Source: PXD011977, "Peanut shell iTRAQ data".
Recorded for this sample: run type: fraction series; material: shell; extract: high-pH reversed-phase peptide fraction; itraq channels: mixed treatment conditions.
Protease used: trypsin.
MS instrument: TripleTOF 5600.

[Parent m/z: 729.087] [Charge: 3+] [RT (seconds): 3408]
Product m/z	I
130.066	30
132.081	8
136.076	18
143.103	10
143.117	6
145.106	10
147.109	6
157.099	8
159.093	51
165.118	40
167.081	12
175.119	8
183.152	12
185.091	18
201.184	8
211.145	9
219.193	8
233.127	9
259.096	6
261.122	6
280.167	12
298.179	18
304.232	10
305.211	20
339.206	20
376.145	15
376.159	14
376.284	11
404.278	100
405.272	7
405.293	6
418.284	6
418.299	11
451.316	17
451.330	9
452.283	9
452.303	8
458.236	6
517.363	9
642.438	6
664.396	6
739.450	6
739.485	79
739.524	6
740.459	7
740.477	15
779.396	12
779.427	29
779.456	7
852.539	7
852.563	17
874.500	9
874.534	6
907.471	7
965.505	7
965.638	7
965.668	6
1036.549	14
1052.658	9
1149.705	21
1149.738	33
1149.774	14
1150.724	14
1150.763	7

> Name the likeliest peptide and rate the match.
(+304.21)-VPYDWAPSILPIQILR
Conf.: 99%

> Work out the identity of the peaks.
175.119 y1; 642.438 y5; 739.485 y6; 852.563 y7; 965.638 y8; 1149.738 y10; 404.278 b1; 664.396 b3; 779.427 b4; 965.505 b5; 1036.549 b6; 376.284 a1; 157.099 int. PS-CO; 167.081 int. PS-H2O; 183.152 int. LP-CO; 185.091 int. PS; 211.145 int. LP; 233.127 int. PY-CO; 261.122 int. PY; 280.167 int. PSI-H2O; 298.179 int. PSI; 339.206 int. PIQ; 136.076 imm(Y); 159.093 imm(W); 305.211 whole tag

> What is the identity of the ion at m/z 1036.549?
m/z: 1036.549 | Ion: b6 | Description: the first 6 residues (VPYDWA), charge 1+